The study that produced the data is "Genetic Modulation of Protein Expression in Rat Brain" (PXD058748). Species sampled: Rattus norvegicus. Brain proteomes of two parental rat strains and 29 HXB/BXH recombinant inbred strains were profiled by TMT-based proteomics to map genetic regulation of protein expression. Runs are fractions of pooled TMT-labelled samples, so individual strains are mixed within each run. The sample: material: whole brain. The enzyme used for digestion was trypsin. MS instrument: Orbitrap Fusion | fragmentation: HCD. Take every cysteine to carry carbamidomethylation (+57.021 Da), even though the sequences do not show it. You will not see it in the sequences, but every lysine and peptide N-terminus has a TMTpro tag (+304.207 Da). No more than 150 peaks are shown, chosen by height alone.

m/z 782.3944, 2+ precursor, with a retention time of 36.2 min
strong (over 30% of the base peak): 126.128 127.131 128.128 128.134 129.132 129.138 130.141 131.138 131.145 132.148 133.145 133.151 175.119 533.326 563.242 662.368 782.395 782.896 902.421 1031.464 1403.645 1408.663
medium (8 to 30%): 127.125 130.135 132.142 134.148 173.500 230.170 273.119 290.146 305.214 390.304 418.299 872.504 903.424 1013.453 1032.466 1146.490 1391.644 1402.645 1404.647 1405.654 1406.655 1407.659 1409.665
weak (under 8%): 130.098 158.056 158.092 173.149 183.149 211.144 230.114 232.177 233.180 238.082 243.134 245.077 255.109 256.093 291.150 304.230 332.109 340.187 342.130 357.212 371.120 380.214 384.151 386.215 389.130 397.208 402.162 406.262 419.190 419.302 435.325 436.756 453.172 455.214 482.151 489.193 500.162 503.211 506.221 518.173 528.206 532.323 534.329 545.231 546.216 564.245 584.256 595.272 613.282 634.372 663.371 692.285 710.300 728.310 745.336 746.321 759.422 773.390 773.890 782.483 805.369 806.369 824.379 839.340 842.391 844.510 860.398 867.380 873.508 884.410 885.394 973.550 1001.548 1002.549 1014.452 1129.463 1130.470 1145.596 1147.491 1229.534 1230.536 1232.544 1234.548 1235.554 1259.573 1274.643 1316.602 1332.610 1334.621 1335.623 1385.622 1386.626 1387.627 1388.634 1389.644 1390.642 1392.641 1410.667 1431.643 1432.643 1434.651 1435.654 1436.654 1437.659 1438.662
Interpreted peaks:
- 175.119: y1 +R
- 290.146: y2 +D
- 419.190: y3 +E
- 506.221: y4 +S
- 563.242: y5 +G
- 692.285: y6 +E
- 805.369: y7 +L
- 902.421: y8 +P
- 1031.464: y9 +E
- 1146.490: y10 +D
- 418.299: b1 +I
- 533.326: b2 +D
- 662.368: b3 +E
- 759.422: b4 +P
- 872.504: b5 +L
- 1001.548: b6 +E
- 1145.596: b8 +GS
- 1274.643: b9 +E
- 158.092: y1-NH3
- 273.119: y2-NH3
- 402.162: y3-NH3
- 489.193: y4-NH3
- 545.231: y5-H2O
- 546.216: y5-NH3
- 884.410: y8-H2O
- 885.394: y8-NH3
- 1013.453: y9-H2O
- 1129.463: y10-NH3
- 390.304: a1
- 634.372: a3
- 844.510: a5
- 973.550: a6
- 773.390: precursor-H2O^2
- 782.395: precursor^2
- 183.149: int(PL-CO)
- 211.144: int(PL)
- 243.134: int(LE)
- 245.077: int(DE)
- 332.109: int(SED)
- 340.187: int(EPL)
- 342.130: int(DEP)
- 389.130: int(GSED)
- 397.208: int(PLEG)
- 455.214: int(DEPL)
- 613.282: int(PLEGSE)
- 305.214: tag ion
- 126.128: tag reporter
- 127.125: tag reporter
- 127.131: tag reporter
- 128.128: tag reporter
- 128.134: tag reporter
- 129.132: tag reporter
- 129.138: tag reporter
- 130.135: tag reporter
- 130.141: tag reporter
- 131.138: tag reporter
- 131.145: tag reporter
- 132.142: tag reporter
- 132.148: tag reporter
- 133.145: tag reporter
- 133.151: tag reporter
- 134.148: tag reporter
- 291.150: y2 iso1
- 419.302: b1 iso1
- 534.329: b2 iso1
- 564.245: y5 iso1
- 663.371: b3 iso1
- 773.890: precursor-H2O^2 iso1
- 782.896: precursor^2 iso1
- 806.369: y7 iso1
- 873.508: b5 iso1
- 903.424: y8 iso1
- 1002.549: b6 iso1
- 1014.452: y9-H2O iso1
- 1032.466: y9 iso1
- 1130.470: y10-NH3 iso1
- 1147.491: y10 iso1
Ranking:
#1 IDEPLEGSEDR - 0.99
Mass error: -0.4 ppm
Bonds covered: 10 of 10
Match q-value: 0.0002
From protein: Heterogeneous nuclear ribonucleoprotein K (Hnrnpk, P61980)
Protein's organism: Rattus norvegicus
Observed mass: 1562.774 Da
Order not fixed by the main ion series: none